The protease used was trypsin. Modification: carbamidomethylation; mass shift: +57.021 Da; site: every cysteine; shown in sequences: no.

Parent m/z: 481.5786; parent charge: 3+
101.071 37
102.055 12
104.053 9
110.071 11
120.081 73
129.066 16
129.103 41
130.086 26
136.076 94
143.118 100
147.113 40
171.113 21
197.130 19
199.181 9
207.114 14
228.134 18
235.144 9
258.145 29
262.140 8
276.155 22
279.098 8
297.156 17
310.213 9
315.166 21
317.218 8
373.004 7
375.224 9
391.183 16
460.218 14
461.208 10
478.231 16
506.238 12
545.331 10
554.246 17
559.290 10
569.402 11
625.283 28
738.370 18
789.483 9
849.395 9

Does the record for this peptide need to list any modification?
The answer is no.

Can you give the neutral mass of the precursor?
A neutral mass of 1441.714 Da follows from (m/z − 1.00728) × 3.

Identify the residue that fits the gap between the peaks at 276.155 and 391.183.
The residue matching the gap of 115.028 is aspartate (D), residue mass 115.027.

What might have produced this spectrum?
QSVYVQLAYDEK [0.99]

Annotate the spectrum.
  136.076 imm Y
  129.103 y(1)-H2O+
  147.113 y(1)+
  101.071 a(1)+
  258.145 y(2)-H2O+
  625.283 y(5)+
  130.086 y(1)-NH3+
  276.155 y(2)+
  315.166 b(3)+
  738.370 y(6)+
  228.134 internal VQ
  297.156 b(3)-H2O+
  554.246 y(4)+
  391.183 y(3)+
  478.231 b(4)+
  460.218 b(4)-H2O+
  102.055 imm E
  461.208 b(4)-NH3+
  559.290 b(5)-H2O+
  849.395 y(7)-NH3+
  279.098 internal YD

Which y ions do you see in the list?
y1, y2, y3, y4, y5 and y6.